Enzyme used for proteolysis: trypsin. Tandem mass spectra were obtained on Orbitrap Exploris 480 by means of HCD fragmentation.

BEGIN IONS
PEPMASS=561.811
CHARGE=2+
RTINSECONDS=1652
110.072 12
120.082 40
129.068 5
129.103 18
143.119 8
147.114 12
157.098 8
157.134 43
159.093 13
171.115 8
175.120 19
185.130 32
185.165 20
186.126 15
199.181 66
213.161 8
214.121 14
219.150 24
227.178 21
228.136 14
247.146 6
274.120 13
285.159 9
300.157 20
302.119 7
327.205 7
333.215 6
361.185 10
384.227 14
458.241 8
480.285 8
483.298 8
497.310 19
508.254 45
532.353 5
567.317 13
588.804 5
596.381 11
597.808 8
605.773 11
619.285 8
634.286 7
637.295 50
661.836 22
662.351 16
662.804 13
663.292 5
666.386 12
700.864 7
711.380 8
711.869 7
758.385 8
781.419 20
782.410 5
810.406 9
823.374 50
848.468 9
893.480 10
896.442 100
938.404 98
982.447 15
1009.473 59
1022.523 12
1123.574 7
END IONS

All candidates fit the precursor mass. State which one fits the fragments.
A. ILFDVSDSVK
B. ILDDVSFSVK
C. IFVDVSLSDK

(B)
Matches among the b and y ions: 4 for A, 8 for B and 1 for C.

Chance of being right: 99%
Marked peaks:
147.11: y1 +K
333.22: y3 +SV
480.29: y4 +F
567.32: y5 +S
666.39: y6 +V
781.42: y7 +D
896.44: y8 +D
227.18: b2 +IL
129.10: y1-H2O
199.18: a2
120.08: immonium F
Probably mixed in: LADWEFADR, 2+, precursor 561.77. Ions: y1 175.12, b2 185.13, b3 300.16, y3 361.19, y4 508.25, y5 637.30, y6 823.37, y7 938.40